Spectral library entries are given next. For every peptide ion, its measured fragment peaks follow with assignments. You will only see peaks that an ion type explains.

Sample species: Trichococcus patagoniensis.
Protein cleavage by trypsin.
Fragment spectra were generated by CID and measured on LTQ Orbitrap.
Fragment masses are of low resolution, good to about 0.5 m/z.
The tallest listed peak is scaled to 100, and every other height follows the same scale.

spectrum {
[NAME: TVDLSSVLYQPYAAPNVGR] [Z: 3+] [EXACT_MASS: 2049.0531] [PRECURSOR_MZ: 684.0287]
472.81=87% y9^2
536.58=41% y10^2
542.21=47% y5
613.23=32% y6
618.33=26% y11^2
674.60=62% y12^2
719.04=24% b13^2
724.17=13% y13^2
925.43=40% y17^2
944.40=100% y9
978.14=22% b9
}
Estimated confidence: 0.99

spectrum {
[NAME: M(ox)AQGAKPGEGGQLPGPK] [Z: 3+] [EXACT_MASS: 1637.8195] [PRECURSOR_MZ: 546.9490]
218.94=7% b2
347.34=10% b3
443.70=3% b9^2
468.45=10% y15-H2O^3
474.39=6% y15^3
518.81=12% y11^2
582.71=10% y12^2
603.11=3% b6
646.85=100% y14^2
701.94=18% y15-H2O^2
710.91=85% y15^2
746.65=18% y16^2 or b16^2
753.34=3% y8
1036.48=8% y11
}
Estimated confidence: 0.99

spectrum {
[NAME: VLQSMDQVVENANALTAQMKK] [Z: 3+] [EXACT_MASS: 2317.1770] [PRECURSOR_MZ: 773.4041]
659.77=7% y12^2
702.78=49% y19^3
709.42=16% y13^2
740.42=13% y20^3
822.86=6% y15^2
880.53=43% y16^2
946.16=19% y17^2
989.60=100% y18^2
1053.66=84% y19^2
}
Estimated confidence: 0.99

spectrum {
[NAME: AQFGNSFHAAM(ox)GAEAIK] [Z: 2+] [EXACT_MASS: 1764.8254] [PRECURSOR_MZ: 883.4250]
710.38=19% y14^2
718.55=25% b14^2
735.02=34% b7-NH3 or y7
783.82=100% y15^2
806.21=27% y8
960.36=33% b9
961.24=11% b9 iso1
1014.24=46% y10 or b10-NH3
1031.25=18% b10
1161.35=25% y11
1178.20=17% b11
1248.32=15% y12
1435.35=30% b14
1436.42=14% b14 iso1
1506.34=11% b15
1507.27=10% b15 iso1
1566.50=10% y15
1619.53=15% b16
}
Estimated confidence: 0.99